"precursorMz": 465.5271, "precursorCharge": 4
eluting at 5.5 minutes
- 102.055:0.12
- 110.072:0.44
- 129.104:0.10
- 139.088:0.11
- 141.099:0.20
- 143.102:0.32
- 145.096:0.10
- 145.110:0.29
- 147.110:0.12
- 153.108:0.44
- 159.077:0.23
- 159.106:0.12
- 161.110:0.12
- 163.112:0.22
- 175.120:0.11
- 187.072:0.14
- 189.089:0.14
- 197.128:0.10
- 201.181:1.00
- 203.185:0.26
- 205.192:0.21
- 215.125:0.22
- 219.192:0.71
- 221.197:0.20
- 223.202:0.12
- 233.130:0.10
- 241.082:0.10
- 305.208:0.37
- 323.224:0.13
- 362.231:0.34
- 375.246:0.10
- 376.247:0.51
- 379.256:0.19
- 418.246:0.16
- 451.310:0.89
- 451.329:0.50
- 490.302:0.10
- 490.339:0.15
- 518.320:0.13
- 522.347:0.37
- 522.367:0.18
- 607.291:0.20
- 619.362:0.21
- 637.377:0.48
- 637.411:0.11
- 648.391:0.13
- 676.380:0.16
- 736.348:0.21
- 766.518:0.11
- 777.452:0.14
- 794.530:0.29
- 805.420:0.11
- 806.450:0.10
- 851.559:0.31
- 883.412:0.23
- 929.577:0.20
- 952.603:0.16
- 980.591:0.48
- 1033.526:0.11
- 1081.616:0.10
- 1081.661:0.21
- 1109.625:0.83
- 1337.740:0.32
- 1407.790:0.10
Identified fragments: y1 +K[iTRAQ8plex] at 451.310, y2 +A at 522.347, y3 +D at 637.377, b1 +[iTRAQ8plex]-G at 362.231, b2 +K[iTRAQ8plex] at 794.530, b3 +G at 851.559, b4 +E at 980.591, b5 +E at 1109.625, b7 +LD at 1337.740, y3-H2O at 619.362, imm. E at 102.055, cleaved tag at 305.208
Candidates:
1) [iTRAQ8plex]-GK[iTRAQ8plex]GEELDAK[iTRAQ8plex] 99%
Modifications: an iTRAQ 8-plex tag on the N-terminus, an iTRAQ 8-plex tag on K2 and an iTRAQ 8-plex tag on K9
Elemental formula: C60[13C]21H139N20[15N]3O25
Theoretical neutral mass: 1858.0928 Da
Intensity explained: 32%
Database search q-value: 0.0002
Observed mass: 1858.079 Da
Residues whose order the peaks leave open: none

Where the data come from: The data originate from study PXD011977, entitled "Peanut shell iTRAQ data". Species: Arachis hypogaea. Conditions of this sample: run type: fraction series; material: shell; extract: high-pH reversed-phase peptide fraction; itraq channels: mixed treatment conditions. The protease here was trypsin. MS used: TripleTOF 5600.